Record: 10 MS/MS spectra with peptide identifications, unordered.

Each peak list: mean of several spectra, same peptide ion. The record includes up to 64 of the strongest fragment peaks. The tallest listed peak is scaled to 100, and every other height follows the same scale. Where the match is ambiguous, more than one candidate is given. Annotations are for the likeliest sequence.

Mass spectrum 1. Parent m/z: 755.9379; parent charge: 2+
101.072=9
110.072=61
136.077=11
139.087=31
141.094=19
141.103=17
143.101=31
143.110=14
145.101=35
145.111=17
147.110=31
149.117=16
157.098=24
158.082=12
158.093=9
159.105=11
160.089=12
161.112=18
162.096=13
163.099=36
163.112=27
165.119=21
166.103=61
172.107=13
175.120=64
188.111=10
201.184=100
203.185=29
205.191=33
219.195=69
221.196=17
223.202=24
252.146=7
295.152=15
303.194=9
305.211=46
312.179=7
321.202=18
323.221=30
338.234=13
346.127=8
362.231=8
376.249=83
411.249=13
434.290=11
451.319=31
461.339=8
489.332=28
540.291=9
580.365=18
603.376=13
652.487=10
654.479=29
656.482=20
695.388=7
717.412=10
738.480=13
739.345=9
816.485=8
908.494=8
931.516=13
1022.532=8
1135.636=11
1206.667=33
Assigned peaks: y1 +K(+304.21) (451.319), y2 +E (580.365), y3 +D (695.388), y6 +GGV (908.494), y7 +N (1022.532), y8 +I (1135.636), b1 +(+304.21)-A (376.249), b2 +I (489.332), b3 +N (603.376), b5 +GG (717.412), b6 +V (816.485), b7 +D (931.516), y1-NH3 (434.290), a2 (461.339), cleaved tag (305.211)
Call: (+304.21)-AINGGVDEK(+304.21) 99%
Mods: an iTRAQ 8-plex tag on the N-terminus and an iTRAQ 8-plex tag on K9 | Bonds covered: 7 of 8

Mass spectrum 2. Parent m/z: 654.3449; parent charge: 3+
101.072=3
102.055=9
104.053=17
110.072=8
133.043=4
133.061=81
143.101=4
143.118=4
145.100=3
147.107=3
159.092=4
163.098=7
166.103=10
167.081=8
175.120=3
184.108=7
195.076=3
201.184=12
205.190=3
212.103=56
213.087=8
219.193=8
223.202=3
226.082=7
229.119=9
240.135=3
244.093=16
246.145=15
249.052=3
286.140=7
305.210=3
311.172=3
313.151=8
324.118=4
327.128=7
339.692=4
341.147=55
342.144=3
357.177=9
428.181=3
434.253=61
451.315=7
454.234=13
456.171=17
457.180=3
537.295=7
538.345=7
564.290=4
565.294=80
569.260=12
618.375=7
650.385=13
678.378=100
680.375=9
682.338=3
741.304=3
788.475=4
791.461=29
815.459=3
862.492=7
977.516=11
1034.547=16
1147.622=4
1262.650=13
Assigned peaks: y1 +N (133.061), y2 +L (246.145), b1 +(+304.21)-E (434.253), b2 +M (565.294), b3 +L (678.378), b4 +I (791.461), b5 +A (862.492), b6 +D (977.516), b7 +G (1034.547), b8 +I (1147.622), b9 +D (1262.650), y2-NH3 (229.119), y6-NH3 (682.338), a2 (537.295), a3 (650.385), internal-PN-CO (184.108), internal-PN (212.103), internal-DP (213.087), internal-NE-H2O (226.082), internal-NE (244.093), internal-DGI (286.140), internal-DPN (327.128), internal-PNE (341.147), internal-NEL (357.177), internal-PNEL (454.234), internal-DPNE (456.171), imm(E) (102.055), imm(M) (104.053), cleaved tag (305.210), internal-PNE iso1 (342.144), internal-DPNE iso1 (457.180)
Call: (+304.21)-EMLIADGIDPNELLN 99%
Mods: an iTRAQ 8-plex tag on the N-terminus | Bonds covered: 11 of 14

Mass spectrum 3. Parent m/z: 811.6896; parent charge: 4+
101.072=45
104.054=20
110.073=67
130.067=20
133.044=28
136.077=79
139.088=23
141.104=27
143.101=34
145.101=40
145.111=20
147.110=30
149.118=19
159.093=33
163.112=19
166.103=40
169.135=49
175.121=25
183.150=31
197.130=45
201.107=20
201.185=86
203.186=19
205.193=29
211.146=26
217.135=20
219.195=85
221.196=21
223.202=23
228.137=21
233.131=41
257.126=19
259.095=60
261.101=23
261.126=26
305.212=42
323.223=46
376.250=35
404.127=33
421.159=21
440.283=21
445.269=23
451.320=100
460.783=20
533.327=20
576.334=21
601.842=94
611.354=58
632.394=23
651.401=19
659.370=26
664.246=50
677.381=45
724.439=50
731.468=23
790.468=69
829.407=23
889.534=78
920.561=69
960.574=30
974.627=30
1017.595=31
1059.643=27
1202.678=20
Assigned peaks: y1 +K(+304.21) (451.320), y2 +C(+57.02) (611.354), y3 +L (724.439), y5 +PV (920.561), y5^2 (460.783), b1 +(+304.21)-A (376.250), b3 +AE (576.334), b4 +T (677.381), b5 +L (790.468), b6 +V (889.534), b7 +Q (1017.595), b9 +QG (1202.678), b4-H2O (659.370), internal-C(+57.02)GAD (404.127), internal-PYC(+57.02) (421.159), internal-PYC(+57.02)GAD (664.246), imm(Q) (101.072), imm(C(cam)) (133.044), imm(Y) (136.077), cleaved tag (305.212)
Call: (+304.21)-AAETLVQQGFVVLPYC(+57.02)GADPVLC(+57.02)K(+304.21) 90%
Mods: an iTRAQ 8-plex tag on the N-terminus, carbamidomethylation on C16, carbamidomethylation on C23 and an iTRAQ 8-plex tag on K24 | Bonds covered: 11 of 23

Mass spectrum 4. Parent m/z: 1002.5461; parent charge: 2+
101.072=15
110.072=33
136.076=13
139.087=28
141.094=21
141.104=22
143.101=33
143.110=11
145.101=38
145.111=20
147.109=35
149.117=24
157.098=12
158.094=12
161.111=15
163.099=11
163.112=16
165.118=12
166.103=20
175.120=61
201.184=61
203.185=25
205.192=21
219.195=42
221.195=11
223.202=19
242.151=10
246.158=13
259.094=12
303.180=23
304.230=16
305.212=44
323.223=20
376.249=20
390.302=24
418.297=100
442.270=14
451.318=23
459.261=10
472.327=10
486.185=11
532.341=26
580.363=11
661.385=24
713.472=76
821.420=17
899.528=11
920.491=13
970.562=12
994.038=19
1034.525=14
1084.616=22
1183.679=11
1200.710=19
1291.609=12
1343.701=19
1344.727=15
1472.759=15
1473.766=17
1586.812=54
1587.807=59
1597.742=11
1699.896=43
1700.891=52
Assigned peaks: y1 +R (175.120), y2 +A (246.158), y4 +LL (472.327), y6 +LQ (713.472), y8 +AD (899.528), y9 +A (970.562), y10 +N (1084.616), y11 +V (1183.679), y12 +C(+57.02) (1343.701), y13 +E (1472.759), y14 +N (1586.812), b1 +(+304.21)-I (418.297), b2 +N (532.341), b3 +E (661.385), b4 +C(+57.02) (821.420), b5 +V (920.491), b6 +N (1034.525), b9 +AAD (1291.609), y1-NH3 (158.094), a1 (390.302), prec-NH3^2 (994.038), imm(Q) (101.072), cleaved tag (305.212), y13 iso1 (1473.766), y14 iso1 (1587.807)
Call: (+304.21)-INEC(+57.02)VNAADLQLLAR 99%
Mods: an iTRAQ 8-plex tag on the N-terminus and carbamidomethylation on C4 | Bonds covered: 11 of 14

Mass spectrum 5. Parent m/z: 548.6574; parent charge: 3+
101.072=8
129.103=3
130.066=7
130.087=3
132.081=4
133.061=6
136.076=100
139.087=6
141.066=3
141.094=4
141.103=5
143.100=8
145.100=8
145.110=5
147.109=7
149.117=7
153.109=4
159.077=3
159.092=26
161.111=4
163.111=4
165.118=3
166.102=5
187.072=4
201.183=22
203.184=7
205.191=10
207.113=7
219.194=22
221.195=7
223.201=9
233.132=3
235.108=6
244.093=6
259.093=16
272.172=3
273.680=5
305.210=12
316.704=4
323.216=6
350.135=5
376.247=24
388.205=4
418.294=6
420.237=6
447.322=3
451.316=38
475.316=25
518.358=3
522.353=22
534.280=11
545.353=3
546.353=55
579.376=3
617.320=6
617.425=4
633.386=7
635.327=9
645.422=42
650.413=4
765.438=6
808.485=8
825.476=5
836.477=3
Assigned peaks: y1 +K(+304.21) (451.316), y2 +A (522.353), y3 +Q (650.413), y4 +D (765.438), y5 +A (836.477), b1 +(+304.21)-A (376.247), b2 +V (475.316), b3 +A (546.353), b4 +V (645.422), b5 +Y (808.485), y3-NH3 (633.386), a2 (447.322), a3 (518.358), a4 (617.425), internal-AD-CO (159.077), internal-AD (187.072), internal-YA-CO (207.113), internal-YA (235.108), internal-DQ (244.093), internal-YAD (350.135), imm(Q) (101.072), imm(Y) (136.076), cleaved tag (305.210)
Call: (+304.21)-AVAVYADQAK(+304.21) 99%
Mods: an iTRAQ 8-plex tag on the N-terminus and an iTRAQ 8-plex tag on K10 | Bonds covered: 9 of 9

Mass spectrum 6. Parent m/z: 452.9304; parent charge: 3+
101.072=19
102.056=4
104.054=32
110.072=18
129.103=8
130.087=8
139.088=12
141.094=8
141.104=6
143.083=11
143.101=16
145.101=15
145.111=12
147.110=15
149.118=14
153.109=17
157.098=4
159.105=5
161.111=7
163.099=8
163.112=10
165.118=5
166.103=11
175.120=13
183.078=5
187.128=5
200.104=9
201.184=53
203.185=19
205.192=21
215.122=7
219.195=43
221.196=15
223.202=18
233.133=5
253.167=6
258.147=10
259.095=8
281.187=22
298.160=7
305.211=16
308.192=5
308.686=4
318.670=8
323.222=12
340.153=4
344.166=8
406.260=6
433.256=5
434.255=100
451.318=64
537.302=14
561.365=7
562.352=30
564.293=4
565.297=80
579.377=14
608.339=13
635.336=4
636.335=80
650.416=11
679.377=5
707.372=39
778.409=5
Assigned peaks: y1 +K(+304.21) (451.318), y2 +Q (579.377), y3 +A (650.416), b1 +(+304.21)-E (434.255), b2 +M (565.297), b3 +A (636.335), b4 +A (707.372), b5 +A (778.409), y2-H2O (561.365), y2-NH3 (562.352), a1 (406.260), a2 (537.302), a3 (608.339), a4 (679.377), internal-AA (143.083), internal-AQ (200.104), imm(Q) (101.072), imm(E) (102.056), imm(M) (104.054), cleaved tag (305.211)
Call: (+304.21)-EMAAAQK(+304.21) 99%
Mods: an iTRAQ 8-plex tag on the N-terminus and an iTRAQ 8-plex tag on K7 | Bonds covered: 6 of 6

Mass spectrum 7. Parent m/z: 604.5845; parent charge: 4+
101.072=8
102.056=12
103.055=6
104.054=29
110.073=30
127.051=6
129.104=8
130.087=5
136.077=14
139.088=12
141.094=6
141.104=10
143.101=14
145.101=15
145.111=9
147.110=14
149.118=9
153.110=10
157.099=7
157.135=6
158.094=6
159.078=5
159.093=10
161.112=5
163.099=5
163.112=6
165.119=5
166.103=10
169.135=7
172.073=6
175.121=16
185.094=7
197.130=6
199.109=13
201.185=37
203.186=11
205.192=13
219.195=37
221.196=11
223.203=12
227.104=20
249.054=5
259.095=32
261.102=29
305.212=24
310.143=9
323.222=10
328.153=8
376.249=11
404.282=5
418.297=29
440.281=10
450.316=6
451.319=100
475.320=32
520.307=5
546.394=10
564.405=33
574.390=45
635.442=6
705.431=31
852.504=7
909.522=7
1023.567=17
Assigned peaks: y1 +K(+304.21) (451.319), y2 +L (564.405), y3 +A (635.442), b1 +(+304.21)-I (418.297), b2 +G (475.320), b3 +V (574.390), b4 +M (705.431), b5 +F (852.504), b6 +G (909.522), b7 +N (1023.567), a3 (546.394), internal-PET-H2O (310.143), internal-PET (328.153), imm(E) (102.056), imm(M) (104.054), cleaved tag (305.212)
Call: (+304.21)-IGVMFGNPETTTGGNALK(+304.21) 99%
Mods: an iTRAQ 8-plex tag on the N-terminus and an iTRAQ 8-plex tag on K18 | Bonds covered: 10 of 17

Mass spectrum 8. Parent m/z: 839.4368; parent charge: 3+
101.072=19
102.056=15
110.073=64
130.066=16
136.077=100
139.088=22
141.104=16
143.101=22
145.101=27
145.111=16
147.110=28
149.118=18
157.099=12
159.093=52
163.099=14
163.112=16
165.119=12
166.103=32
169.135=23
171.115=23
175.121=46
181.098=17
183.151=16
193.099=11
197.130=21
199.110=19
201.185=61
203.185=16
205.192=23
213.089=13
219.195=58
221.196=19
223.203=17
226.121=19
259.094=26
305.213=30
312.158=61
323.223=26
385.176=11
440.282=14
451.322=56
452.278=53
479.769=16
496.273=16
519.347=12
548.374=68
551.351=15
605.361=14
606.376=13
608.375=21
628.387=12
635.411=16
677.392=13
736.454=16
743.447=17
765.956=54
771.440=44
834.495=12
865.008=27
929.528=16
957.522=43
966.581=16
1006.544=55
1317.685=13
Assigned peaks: y1 +K(+304.21) (451.322), y2 +P (548.374), y3 +S (635.411), y4 +T (736.454), b2 +(+304.21)-FV (551.351), b3 +G (608.375), b4 +Y (771.440), b5 +W (957.522), a4 (743.447), a5 (929.528), internal-PTEG (385.176), imm(E) (102.056), imm(Y) (136.077), imm(W) (159.093), cleaved tag (305.213)
Call: (+304.21)-FVGYWPTEGYEFTSPK(+304.21) 99%
Mods: an iTRAQ 8-plex tag on the N-terminus and an iTRAQ 8-plex tag on K16 | Bonds covered: 8 of 15

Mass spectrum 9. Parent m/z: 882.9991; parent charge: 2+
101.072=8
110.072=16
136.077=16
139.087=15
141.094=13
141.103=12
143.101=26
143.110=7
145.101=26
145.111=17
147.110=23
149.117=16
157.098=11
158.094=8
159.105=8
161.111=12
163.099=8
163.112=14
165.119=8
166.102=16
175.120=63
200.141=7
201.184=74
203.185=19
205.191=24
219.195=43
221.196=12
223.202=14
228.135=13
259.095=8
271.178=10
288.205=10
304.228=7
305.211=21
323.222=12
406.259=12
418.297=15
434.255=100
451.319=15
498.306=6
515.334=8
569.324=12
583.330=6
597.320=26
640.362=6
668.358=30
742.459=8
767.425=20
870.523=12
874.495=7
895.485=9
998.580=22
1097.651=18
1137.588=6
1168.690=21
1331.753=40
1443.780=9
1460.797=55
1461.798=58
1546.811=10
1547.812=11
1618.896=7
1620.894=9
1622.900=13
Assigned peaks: y1 +R (175.120), y2 +L (288.205), y4 +NI (515.334), y6 +NI (742.459), y7 +Q (870.523), y8 +Q (998.580), y9 +V (1097.651), y10 +A (1168.690), y11 +Y (1331.753), b1 +(+304.21)-E (434.255), b2 +Y (597.320), b3 +A (668.358), b4 +V (767.425), b5 +Q (895.485), b7 +QN (1137.588), y1-NH3 (158.094), y2-NH3 (271.178), y4-NH3 (498.306), b10-NH3 (1460.797), a1 (406.259), a2 (569.324), a3 (640.362), prec-NH3^2 (874.495), internal-VQ-CO (200.141), internal-VQ (228.135), imm(Q) (101.072), imm(Y) (136.077), cleaved tag (305.211), b10-NH3 iso1 (1461.798)
Call: (+304.21)-EYAVQQNINILR 99%
Mods: an iTRAQ 8-plex tag on the N-terminus | Bonds covered: 10 of 11

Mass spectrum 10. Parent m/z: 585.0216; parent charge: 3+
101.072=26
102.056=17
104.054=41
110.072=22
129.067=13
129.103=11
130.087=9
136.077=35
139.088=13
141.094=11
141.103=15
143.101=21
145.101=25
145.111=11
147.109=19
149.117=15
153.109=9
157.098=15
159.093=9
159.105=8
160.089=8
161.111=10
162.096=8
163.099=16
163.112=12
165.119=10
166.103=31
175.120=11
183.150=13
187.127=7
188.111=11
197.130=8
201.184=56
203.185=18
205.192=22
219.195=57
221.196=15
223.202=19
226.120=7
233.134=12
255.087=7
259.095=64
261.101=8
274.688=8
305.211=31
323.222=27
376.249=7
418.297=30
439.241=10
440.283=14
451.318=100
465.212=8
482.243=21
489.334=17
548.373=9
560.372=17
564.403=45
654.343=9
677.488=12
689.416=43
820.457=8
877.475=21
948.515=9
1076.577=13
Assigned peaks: y1 +K(+304.21) (451.318), y2 +I (564.403), y3 +I (677.488), b1 +(+304.21)-I (418.297), b2 +A (489.334), b3 +A (560.372), b4 +E (689.416), b5 +M (820.457), b6 +G (877.475), b7 +A (948.515), b8 +Q (1076.577), imm(Q) (101.072), imm(E) (102.056), imm(M) (104.054), cleaved tag (305.211)
Call: (+304.21)-IAAEMGAQIIK(+304.21) 99%
Mods: an iTRAQ 8-plex tag on the N-terminus and an iTRAQ 8-plex tag on K11 | Bonds covered: 10 of 10

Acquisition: This sample is of Escherichia coli origin. Spectra were acquired by HCD fragmentation.